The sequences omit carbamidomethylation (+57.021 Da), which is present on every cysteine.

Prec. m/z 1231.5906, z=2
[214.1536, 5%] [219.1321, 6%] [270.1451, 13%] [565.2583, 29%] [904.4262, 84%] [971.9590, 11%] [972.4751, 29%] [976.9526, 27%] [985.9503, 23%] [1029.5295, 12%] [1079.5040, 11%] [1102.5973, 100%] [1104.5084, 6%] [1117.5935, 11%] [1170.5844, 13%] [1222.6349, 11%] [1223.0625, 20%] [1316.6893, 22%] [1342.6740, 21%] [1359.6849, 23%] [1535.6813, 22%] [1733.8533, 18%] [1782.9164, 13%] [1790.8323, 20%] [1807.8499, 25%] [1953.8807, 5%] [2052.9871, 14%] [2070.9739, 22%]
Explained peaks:
m/z 219.1321: y(2) +LS
m/z 1535.6813: y(13)
m/z 1733.8533: y(15) +VV
m/z 1359.6849: b(12)
m/z 1807.8499: b(16)
m/z 904.4262: b(16) 2+
m/z 985.9503: b(17) 2+ +Y
m/z 972.4751: y(17)-H2O 2+
m/z 1342.6740: b(12)-NH3
m/z 1790.8323: b(16)-NH3
m/z 1953.8807: b(17)-NH3
m/z 976.9526: b(17)-H2O 2+
m/z 2052.9871: b(18)-NH3
m/z 214.1536: a(2)
m/z 1223.0625: p-NH3 2+
Best match: QLDGSVEVVREFGFEDYVSSLS
Probability correct: 0.90
Theoretical neutral mass: 2461.1649 Da | Precursor mass error: +0.7 ppm | Cleavages seen: 6 of 21 | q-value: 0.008 | From protein: Carboxynorspermidine/carboxyspermidine decarboxylase (nspC, Q88IS0) | Protein positions: 344-365 | Residues the ladder does not order: Q1-E7, R10-F12, G13-D16, V18-S20, L21-S22

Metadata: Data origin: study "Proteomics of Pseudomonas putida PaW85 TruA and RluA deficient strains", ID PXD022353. Species sampled: Pseudomonas putida KT2440. The study asks how loss of the tRNA pseudouridine synthases TruA or RluA changes the proteome of Pseudomonas putida, in relation to an elevated mutation frequency. Wild-type, truA deletion and rluA deletion strains were grown in three independent cultures each to mid-log phase and compared by label-free whole-cell proteomics. The sample: strain: PaW85 (KT2440 isogenic); material: whole cells; genotype: wild type; medium: M9 glucose + casamino acids; time: mid-log phase. Protease used: trypsin. The instrument used was LTQ Orbitrap XL.